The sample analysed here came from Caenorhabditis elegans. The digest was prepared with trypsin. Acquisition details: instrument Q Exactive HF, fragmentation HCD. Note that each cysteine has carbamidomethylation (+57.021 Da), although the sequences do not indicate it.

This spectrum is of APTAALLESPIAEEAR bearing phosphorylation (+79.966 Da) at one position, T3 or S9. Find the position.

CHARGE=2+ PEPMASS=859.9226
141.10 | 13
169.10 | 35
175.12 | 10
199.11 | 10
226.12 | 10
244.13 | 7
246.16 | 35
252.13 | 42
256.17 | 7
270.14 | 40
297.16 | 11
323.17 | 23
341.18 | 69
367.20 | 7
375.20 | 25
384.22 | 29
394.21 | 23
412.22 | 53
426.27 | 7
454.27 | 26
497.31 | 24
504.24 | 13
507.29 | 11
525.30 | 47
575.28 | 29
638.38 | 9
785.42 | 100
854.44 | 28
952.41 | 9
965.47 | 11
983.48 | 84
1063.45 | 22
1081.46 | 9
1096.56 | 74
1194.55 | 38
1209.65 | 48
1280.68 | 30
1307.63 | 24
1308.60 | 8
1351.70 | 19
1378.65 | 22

The peptide is APTAALLES(ph)PIAEEAR, with the modification on S9. Checked against b4+ at 341.18, b5+ at 412.22 and b6+ at 525.30: S9 fits, no fit for T3.

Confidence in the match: 99%
Matched peaks:
y7+ 785.42
y9-H3PO4+ 983.48
y10-H3PO4+ 1096.56
b4+ 341.18
b5+ 412.22
y11-H3PO4+ 1209.65
b6+ 525.30
b3-H2O+ 252.13
b3+ 270.14
y10+ 1194.55
b2+ 169.10
y2+ 246.16
y12-H3PO4+ 1280.68
a5+ 384.22
y5+ 575.28
y8-H3PO4+ 854.44
internal PTAAL 454.27
y3+ 375.20
a6+ 497.31
y11+ 1307.63
b4-H2O+ 323.17
b5-H2O+ 394.21
y12+ 1378.65
y9-H2O+ 1063.45
y13-H3PO4+ 1351.70
a2+ 141.10
y4+ 504.24
b6-H2O+ 507.29
y1+ 175.12
internal PT 199.11
internal TAA-H2O 226.12
b7+ 638.38
y9+ 1081.46
y8+ 952.41
internal AAL 256.17
internal TAA 244.13